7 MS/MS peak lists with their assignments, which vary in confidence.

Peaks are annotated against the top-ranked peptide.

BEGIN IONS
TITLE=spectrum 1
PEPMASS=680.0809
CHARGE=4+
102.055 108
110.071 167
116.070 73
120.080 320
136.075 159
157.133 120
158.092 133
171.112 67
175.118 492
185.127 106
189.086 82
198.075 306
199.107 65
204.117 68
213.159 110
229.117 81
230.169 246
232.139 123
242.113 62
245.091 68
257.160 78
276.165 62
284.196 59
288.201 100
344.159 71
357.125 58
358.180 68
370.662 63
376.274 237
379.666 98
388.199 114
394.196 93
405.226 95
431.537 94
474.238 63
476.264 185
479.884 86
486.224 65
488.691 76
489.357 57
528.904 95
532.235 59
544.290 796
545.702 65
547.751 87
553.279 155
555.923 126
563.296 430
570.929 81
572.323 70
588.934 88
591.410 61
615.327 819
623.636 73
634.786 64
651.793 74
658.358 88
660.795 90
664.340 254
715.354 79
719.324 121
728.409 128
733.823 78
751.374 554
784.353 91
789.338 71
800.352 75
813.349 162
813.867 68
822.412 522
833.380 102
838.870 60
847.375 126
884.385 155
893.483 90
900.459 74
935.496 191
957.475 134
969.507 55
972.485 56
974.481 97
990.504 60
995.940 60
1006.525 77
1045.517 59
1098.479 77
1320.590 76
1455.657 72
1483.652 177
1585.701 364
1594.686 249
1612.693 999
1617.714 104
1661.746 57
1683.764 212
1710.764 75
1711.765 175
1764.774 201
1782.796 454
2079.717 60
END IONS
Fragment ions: 175.118 is y1, 405.226 is y3, 476.264 is y4, 563.296 is y5, 664.340 is y6, 751.374 is y7, 822.412 is y8, 935.496 is y9, 1006.525 is y10, 1661.746 is y15, 544.290 is b4, 615.327 is b5, 728.409 is b6, 900.459 is b8, 957.475 is b9, 1320.590 is b12, 1483.652 is b13, 1612.693 is b14, 1711.765 is b15, 1782.796 is b16, 158.092 is y1-NH3, 257.160 is y2-NH3, 388.199 is y3-NH3, 1594.686 is b14-H2O, 1764.774 is b16-H2O, 1455.657 is a13, 1683.764 is a15, 157.133 is int. AI-CO, 171.112 is int. IG, 185.127 is int. AI, 189.086 is int. ST, 229.117 is int. EV, 284.196 is int. VAL, 102.055 is imm E, 136.075 is imm Y, 230.169 is tag ion
Possible identities:
1. (tmt)-AGADAIGDGVPEYEVALASTSAMVR and a potassium ion in place of a proton (+37.956 Da), position not fixed by the fragments (confidence 0.90)
Taxon: Nematostella vectensis; Measured neutral mass: 2716.294 Da

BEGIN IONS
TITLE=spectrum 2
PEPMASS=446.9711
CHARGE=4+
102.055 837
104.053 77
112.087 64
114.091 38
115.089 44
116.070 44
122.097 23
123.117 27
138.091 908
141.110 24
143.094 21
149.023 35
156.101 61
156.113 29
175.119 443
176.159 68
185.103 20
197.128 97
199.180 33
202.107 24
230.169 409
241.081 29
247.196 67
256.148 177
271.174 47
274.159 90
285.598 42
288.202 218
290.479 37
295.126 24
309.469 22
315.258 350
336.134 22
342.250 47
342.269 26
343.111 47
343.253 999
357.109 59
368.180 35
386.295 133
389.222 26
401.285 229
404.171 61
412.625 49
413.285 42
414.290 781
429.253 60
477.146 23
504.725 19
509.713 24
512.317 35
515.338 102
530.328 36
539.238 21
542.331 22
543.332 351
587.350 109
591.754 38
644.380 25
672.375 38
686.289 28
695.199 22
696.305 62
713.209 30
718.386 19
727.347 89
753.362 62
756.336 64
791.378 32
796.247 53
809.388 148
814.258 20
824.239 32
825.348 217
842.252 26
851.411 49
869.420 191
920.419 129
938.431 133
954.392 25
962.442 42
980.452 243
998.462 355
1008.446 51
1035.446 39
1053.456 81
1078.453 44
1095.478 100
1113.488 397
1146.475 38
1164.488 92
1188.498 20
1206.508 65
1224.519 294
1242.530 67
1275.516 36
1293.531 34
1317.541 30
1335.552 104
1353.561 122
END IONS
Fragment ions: 175.119 is y1, 288.202 is y2, 401.285 is y3, 530.328 is y4, 587.350 is y5, 718.386 is y6, 998.462 is y8, 1113.488 is y9, 1242.530 is y10, 686.289 is y11++, 343.253 is b1, 414.290 is b2, 543.332 is b3, 672.375 is b4, 954.392 is b6, 271.174 is y2-NH3, 512.317 is y4-H2O, 980.452 is y8-H2O, 1095.478 is y9-H2O, 1224.519 is y10-H2O, 1353.561 is y11-H2O, 315.258 is a1, 386.295 is a2, 515.338 is a3, 644.380 is a4, 102.055 is imm E, 104.053 is imm M, 112.087 is imm R-NH3, 230.169 is tag ion
Possible identities:
1. (tmt)-LAEEDELMGELLR with a calcium ion in place of two protons (+37.947 Da); the site is not settled (confidence 0.90)
Taxon: Nematostella vectensis; Measured neutral mass: 1783.855 Da

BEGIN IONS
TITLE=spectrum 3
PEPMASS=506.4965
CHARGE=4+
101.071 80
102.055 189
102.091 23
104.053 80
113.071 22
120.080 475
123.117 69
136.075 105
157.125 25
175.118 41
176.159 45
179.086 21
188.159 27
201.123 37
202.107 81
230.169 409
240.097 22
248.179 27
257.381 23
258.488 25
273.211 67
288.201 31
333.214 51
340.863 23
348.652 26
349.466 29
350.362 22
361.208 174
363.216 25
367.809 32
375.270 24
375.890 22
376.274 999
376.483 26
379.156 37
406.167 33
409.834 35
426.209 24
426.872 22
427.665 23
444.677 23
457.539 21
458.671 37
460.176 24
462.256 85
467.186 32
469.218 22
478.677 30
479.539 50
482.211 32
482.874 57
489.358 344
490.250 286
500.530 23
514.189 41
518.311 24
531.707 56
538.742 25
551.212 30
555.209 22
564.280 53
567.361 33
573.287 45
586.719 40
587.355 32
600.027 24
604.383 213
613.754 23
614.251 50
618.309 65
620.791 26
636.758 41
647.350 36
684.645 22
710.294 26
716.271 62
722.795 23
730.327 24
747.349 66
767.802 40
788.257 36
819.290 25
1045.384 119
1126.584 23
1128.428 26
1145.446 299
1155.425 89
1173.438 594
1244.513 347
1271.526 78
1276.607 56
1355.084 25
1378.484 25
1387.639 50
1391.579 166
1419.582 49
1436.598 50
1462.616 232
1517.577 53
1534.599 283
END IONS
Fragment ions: 376.274 is y1, 489.358 is y2, 604.383 is y3, 573.287 is y7++, 1276.607 is y8, 361.208 is b1, 490.250 is b2, 618.309 is b3, 747.349 is b4, 1045.384 is b6, 1173.438 is b7, 1419.582 is b9, 1534.599 is b10, 587.355 is y3-NH3, 564.280 is y7-H2O++, 1387.639 is y9-H2O, 730.327 is b4-NH3, 1155.425 is b7-H2O, 1517.577 is b10-NH3, 333.214 is a1, 462.256 is a2, 1145.446 is a7, 1391.579 is a9, 101.071 is imm Q, 102.055 is imm E, 104.053 is imm M, 120.080 is imm F, 230.169 is tag ion
Possible identities:
1. (tmt)-MEQEMEQVFDIK(tmt) plus a potassium ion in place of a proton (+37.956 Da), site not determined (confidence 0.90)
Taxon: Nematostella vectensis; Measured neutral mass: 2021.957 Da

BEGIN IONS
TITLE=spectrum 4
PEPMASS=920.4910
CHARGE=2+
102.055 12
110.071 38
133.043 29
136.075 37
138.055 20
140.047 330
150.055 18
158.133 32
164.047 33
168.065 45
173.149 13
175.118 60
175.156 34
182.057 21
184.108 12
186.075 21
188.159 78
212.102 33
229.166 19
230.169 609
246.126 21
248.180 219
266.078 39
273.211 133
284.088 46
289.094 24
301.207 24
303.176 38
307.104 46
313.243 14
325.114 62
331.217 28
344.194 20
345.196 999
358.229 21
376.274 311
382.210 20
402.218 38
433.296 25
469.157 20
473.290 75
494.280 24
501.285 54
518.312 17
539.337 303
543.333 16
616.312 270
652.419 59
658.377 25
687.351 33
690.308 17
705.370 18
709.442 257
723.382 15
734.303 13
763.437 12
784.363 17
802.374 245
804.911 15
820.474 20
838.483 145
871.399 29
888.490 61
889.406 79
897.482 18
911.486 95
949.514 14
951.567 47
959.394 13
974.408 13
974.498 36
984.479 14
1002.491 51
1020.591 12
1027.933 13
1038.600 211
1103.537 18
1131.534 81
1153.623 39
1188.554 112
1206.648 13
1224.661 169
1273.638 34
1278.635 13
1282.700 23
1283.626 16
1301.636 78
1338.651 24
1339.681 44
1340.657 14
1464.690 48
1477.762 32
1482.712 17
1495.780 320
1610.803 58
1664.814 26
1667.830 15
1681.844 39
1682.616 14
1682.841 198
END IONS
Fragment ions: 376.274 is y1, 539.337 is y2, 652.419 is y3, 709.442 is y4, 838.483 is y5, 951.567 is y6, 1038.600 is y7, 1153.623 is y8, 1224.661 is y9, 1339.681 is y10, 1495.780 is y12, 345.196 is b1, 402.218 is b2, 501.285 is b3, 616.312 is b4, 687.351 is b5, 802.374 is b6, 889.406 is b7, 1002.491 is b8, 1131.534 is b9, 1188.554 is b10, 1301.636 is b11, 1464.690 is b12, 820.474 is y5-H2O, 1020.591 is y7-H2O, 1206.648 is y9-H2O, 1477.762 is y12-H2O, 784.363 is b6-H2O, 871.399 is b7-H2O, 984.479 is b8-H2O, 1283.626 is b11-H2O, 473.290 is a3, 974.498 is a8, 1103.537 is a9, 1273.638 is a11, 911.486 is p-H2O++, 102.055 is imm E, 136.075 is imm Y, 230.169 is tag ion
Possible identities:
1. (tmt)-N(deam)GVDADSIEGIYK(tmt) (confidence 0.99)
Calculated mass: 1838.9668 Da; Backbone bonds with an ion: 12 of 12; Taxon: Nematostella vectensis; Measured neutral mass: 1838.967 Da

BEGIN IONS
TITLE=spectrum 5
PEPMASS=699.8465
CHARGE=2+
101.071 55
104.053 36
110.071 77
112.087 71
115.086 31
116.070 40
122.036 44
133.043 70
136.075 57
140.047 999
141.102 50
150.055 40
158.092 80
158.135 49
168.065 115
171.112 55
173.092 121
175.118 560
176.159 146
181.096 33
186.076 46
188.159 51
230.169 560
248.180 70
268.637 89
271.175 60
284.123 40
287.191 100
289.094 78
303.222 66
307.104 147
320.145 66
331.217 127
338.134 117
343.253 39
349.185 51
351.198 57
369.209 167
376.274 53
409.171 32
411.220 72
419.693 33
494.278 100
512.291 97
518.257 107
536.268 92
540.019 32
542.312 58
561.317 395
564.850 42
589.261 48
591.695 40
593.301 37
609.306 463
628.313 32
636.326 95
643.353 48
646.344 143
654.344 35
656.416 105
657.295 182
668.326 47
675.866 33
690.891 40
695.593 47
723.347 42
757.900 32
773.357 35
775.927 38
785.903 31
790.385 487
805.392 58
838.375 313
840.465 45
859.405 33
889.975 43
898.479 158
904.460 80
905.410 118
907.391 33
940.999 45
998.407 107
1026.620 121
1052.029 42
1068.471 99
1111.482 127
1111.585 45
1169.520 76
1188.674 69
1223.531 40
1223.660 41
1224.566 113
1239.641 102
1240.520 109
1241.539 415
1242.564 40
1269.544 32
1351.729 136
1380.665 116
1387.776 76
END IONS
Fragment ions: 175.118 is y1, 561.317 is y4, 790.385 is y6, 905.410 is y7, 1068.471 is y8, 331.217 is b1, 494.278 is b2, 609.306 is b3, 723.347 is b4, 838.375 is b5, 998.407 is b6, 1111.482 is b7, 1224.566 is b8, 158.092 is y1-NH3, 271.175 is y2-NH3, 773.357 is y6-NH3, 303.222 is a1, 112.087 is imm R-NH3, 133.043 is imm C(cam), 136.075 is imm Y, 230.169 is tag ion
Possible identities:
1. (tmt)-TYN(deam)NDC(cam)LLR (confidence 0.99)
Calculated mass: 1397.6812 Da; Backbone bonds with an ion: 8 of 8; Taxon: Nematostella vectensis; Measured neutral mass: 1397.678 Da

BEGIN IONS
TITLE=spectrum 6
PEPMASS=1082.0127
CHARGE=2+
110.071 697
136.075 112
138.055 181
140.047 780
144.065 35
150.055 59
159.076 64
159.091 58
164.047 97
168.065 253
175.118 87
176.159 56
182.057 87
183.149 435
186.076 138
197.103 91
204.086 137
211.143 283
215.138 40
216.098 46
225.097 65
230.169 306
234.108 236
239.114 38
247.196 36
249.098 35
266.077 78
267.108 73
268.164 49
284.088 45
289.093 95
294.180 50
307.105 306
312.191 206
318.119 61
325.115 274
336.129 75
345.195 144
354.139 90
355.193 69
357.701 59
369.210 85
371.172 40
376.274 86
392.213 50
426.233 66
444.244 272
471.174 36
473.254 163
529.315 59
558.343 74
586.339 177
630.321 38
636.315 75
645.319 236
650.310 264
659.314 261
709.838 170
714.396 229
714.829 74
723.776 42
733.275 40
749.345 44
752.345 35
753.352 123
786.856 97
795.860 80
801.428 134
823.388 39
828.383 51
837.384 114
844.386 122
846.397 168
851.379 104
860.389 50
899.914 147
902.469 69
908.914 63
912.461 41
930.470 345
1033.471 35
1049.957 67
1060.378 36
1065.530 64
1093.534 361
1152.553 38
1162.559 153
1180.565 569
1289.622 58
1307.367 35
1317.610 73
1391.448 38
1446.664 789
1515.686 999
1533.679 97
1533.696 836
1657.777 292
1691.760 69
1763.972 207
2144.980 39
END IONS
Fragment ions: 234.108 is y3, 444.244 is y5, 630.321 is y6, 846.397 is y8, 345.195 is b1, 473.254 is b2, 586.339 is b3, 714.396 is b4, 801.428 is b5, 930.470 is b6, 1093.534 is b7, 1180.565 is b8, 659.314 is b9++, 1446.664 is b10, 1533.696 is b11, 860.389 is b12++, 908.914 is b13++, 216.098 is y3-H2O, 426.233 is y5-H2O, 828.383 is y8-H2O, 912.461 is b6-H2O, 1162.559 is b8-H2O, 650.310 is b9-H2O++, 714.829 is b10-H2O++, 1515.686 is b11-H2O, 851.379 is b12-H2O++, 899.914 is b13-H2O++, 558.343 is a3, 902.469 is a6, 159.076 is int. TG, 183.149 is int. PI-CO, 197.103 is int. SH-CO, 211.143 is int. PI, 215.138 is int. IT, 225.097 is int. SH, 239.114 is int. HE-CO, 249.098 is int. HE-H2O, 267.108 is int. HE, 294.180 is int. PIT-H2O, 312.191 is int. PIT, 336.129 is int. SHE-H2O, 354.139 is int. SHE, 369.210 is int. PITG, 371.172 is int. SWP, 110.071 is imm H, 136.075 is imm Y, 159.091 is imm W, 230.169 is tag ion
Possible identities:
1. (tmt)-DQIQSEYSHESWPITGG (confidence 0.99)
Calculated mass: 2162.0119 Da; Backbone bonds with an ion: 14 of 16; Taxon: Nematostella vectensis; Measured neutral mass: 2162.011 Da

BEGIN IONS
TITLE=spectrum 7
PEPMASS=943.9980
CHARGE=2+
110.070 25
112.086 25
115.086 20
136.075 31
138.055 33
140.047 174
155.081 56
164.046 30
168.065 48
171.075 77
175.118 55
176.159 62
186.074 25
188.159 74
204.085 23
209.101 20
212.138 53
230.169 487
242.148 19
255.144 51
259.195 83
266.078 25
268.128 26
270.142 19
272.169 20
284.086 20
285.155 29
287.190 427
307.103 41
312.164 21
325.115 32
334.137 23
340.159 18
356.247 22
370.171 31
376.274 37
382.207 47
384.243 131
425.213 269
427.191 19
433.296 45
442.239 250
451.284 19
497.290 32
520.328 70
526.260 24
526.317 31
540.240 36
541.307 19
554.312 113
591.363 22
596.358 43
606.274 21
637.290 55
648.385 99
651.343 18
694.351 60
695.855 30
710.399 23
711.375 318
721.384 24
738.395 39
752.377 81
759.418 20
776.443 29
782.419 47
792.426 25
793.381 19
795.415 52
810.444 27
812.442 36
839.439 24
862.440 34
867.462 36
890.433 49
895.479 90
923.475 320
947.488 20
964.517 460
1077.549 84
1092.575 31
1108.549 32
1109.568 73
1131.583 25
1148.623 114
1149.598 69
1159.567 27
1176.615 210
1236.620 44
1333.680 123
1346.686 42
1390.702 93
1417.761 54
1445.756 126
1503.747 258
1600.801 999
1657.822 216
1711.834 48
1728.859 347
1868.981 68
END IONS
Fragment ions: 175.118 is y1, 272.169 is y2, 442.239 is y4, 541.307 is y5, 711.375 is y7, 810.444 is y8, 867.462 is y9, 964.517 is y10, 1092.575 is y11, 1149.598 is y12, 1236.620 is y13, 1333.680 is y14, 1390.702 is y15, 695.855 is y15++, 1503.747 is y16, 752.377 is y16++, 1600.801 is y17, 287.190 is b1, 384.243 is b2, 497.290 is b3, 554.312 is b4, 738.395 is b6, 795.415 is b7, 923.475 is b8, 1077.549 is b10, 1176.615 is b11, 1346.686 is b13, 1445.756 is b14, 255.144 is y2-NH3, 312.164 is y3-NH3, 425.213 is y4-NH3, 694.351 is y7-NH3, 947.488 is y10-NH3, 259.195 is a1, 356.247 is a2, 526.317 is a4, 710.399 is a6, 895.479 is a8, 1148.623 is a11, 1417.761 is a14, 155.081 is int. GP, 171.075 is int. P(ox)G, 268.128 is int. PP(ox)G, 270.142 is int. GVP(ox), 340.159 is int. GQPG, 370.171 is int. PSGQ, 382.207 is int. QPGV, 540.240 is int. P(ox)GPSGQ, 112.086 is imm R-NH3, 230.169 is tag ion
Possible identities:
1. (tmt)-GPP(ox)GPSGQPGVP(ox)GVP(ox)GPR (confidence 0.75)
Measured neutral mass: 1885.981 Da

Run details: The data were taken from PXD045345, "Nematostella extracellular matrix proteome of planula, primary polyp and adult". The sample was taken from Nematostella vectensis. Enzyme used for proteolysis: trypsin. Note that the instrument was Q Exactive.